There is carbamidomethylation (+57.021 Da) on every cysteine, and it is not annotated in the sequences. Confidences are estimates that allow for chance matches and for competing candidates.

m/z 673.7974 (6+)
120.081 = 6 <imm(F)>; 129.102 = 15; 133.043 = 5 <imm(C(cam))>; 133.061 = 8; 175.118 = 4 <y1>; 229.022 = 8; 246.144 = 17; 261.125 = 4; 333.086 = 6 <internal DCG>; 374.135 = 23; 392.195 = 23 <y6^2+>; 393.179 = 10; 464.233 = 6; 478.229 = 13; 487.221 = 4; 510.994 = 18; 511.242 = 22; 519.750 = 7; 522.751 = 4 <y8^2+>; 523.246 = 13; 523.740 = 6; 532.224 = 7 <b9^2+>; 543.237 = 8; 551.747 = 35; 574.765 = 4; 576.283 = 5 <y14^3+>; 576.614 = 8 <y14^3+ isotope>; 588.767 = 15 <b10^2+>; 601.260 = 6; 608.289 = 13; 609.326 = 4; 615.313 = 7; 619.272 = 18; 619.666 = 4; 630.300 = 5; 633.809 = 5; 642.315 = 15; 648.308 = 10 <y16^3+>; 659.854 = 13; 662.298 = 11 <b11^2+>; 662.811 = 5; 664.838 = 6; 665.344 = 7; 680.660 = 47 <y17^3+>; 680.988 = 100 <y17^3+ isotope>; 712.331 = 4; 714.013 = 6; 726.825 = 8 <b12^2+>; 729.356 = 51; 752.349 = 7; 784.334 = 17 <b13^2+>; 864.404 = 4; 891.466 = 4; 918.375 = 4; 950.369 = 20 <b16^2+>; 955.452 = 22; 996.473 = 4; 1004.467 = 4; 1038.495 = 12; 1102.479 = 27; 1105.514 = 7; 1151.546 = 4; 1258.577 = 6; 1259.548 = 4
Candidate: KDSAQRDDM(+15.99)IFEDCGDVPSEPKERGDFNHERGER
Confidence: 0.90
Calculated mass: 4036.7664 Da | Mass error: -6.4 ppm | Matched intensity: 37% | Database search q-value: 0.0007 | Species: Homo sapiens | Measured neutral mass: 4036.741 Da
Likely also present: KPM(+15.99)EINPEM(+15.99)LN [z=2] - 133.061 -> y1, 246.144 -> y2, 393.179 -> y3, 615.313 -> b5, 619.272 -> y5, 729.356 -> b6, 955.452 -> b8, 1102.479 -> b9

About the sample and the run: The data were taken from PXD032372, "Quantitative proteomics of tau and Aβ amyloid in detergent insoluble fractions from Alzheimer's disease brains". Species: Homo sapiens. Sample conditions: material: frontal cortex; clinical group: Alzheimer's disease. The proteins underwent Lys-N digestion. Fragmentation was carried out by HCD, with Orbitrap Eclipse as the instrument.